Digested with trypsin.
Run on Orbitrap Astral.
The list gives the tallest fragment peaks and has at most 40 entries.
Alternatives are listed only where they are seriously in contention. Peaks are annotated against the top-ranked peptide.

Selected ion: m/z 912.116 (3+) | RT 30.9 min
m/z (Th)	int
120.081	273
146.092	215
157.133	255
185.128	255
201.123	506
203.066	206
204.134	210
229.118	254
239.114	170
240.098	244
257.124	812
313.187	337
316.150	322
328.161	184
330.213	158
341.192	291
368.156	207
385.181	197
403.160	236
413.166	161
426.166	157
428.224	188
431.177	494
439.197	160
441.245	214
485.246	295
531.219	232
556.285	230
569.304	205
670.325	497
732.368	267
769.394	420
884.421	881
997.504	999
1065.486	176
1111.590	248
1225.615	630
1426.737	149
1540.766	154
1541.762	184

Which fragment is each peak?
y10+ = 997.504, y9+ = 884.421, int(QQ) = 257.124, y12+ = 1225.615, int(SI) = 201.123, y7+ = 670.325, int(DSID) = 431.177, y8+ = 769.394, b3+ = 313.187, int(DSI) = 316.150, y5+ = 485.246, y3+ = 341.192, F immonium = 120.081, b6+ = 732.368, a2+ = 157.133, b2+ = 185.128, int(ID) = 229.118, y6+ = 556.285, b4+ = 441.245, y2+ = 204.134, int(DS) = 203.066, b5+ = 569.304, int(QQQ) = 385.181, y4+ = 428.224, y15+ isotope = 1541.762, int(AQQ) = 328.161, int(QYF) = 439.197, int(YFD) = 426.166, y15+ = 1540.766

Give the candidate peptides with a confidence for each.
LAQQQYFDSIDSIDILDVNAGSHGK
Confidence: firm, 99%
Competing matches: none found